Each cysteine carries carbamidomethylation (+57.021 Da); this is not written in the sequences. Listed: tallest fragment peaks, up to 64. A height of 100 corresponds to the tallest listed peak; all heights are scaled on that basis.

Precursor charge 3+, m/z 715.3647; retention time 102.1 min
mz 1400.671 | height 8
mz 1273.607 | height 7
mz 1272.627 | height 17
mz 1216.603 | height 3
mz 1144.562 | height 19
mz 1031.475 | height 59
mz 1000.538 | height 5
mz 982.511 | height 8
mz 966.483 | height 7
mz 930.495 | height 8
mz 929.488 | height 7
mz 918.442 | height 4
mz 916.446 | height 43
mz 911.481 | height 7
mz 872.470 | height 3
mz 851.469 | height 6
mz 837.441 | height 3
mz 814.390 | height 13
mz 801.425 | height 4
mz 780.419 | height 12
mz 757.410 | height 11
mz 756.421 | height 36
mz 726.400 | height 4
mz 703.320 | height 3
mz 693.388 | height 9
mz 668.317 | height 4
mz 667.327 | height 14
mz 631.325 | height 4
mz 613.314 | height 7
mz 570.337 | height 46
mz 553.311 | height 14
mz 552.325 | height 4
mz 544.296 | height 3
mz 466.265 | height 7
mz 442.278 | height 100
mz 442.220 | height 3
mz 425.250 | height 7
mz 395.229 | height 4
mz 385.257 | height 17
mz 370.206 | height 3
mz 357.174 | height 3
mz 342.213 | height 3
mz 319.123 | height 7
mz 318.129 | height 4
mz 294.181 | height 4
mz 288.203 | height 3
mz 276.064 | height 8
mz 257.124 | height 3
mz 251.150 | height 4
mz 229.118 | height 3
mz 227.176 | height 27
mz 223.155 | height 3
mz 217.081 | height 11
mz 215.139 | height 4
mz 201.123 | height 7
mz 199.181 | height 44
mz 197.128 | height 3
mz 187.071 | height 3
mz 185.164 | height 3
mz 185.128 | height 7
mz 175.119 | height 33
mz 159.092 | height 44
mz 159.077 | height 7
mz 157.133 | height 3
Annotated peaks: 175.12 [y1], 288.20 [y2], 385.26 [y3], 442.28 [y4], 570.34 [y5], 756.42 [y6], 916.45 [y7], 1031.48 [y8], 1144.56 [y9], 1272.63 [y11], 1400.67 [y13], 227.18 [b2], 544.30 [b5], 631.33 [b6], 801.43 [b8], 872.47 [b9], 929.49 [b10], 1000.54 [b11], 425.25 [y4-NH3], 553.31 [y5-NH3], 613.31 [b6-H2O], 726.40 [b7-H2O], 911.48 [b10-H2O], 982.51 [b11-H2O], 199.18 [a2], 157.13 [int AL-CO], 185.13 [int AL], 197.13 [int LT-H2O], 201.12 [int SL], 215.14 [int LT], 217.08 [int TD], 229.12 [int LD], 257.12 [int GAGA], 276.06 [int DC], 318.13 [int TDT], 159.09 [imm(W)], 930.50 [b10 isotope]
Sequences that fit: {"LLTDTSLGAGALDCWQGPLR": 0.99}
PTMs: only the fixed ones
Chemical formula: C93H150N26O30S
Error: -0.4 ppm
Intensity explained: 80%
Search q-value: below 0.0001
Protein's organism: Paracoccus denitrificans
Precursor neutral mass: 2143.072 Da
Order not shown by the fragments: T3-T5

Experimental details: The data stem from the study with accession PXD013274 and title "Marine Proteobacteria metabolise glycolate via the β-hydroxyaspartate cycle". The sample was obtained from Paracoccus denitrificans PD1222. Recorded for this sample: strain: PD1222; material: cells; time: mid-exponential phase; extract: SDS lysate, tryptic peptides (SP3). Proteolysis: trypsin. Run on Q Exactive.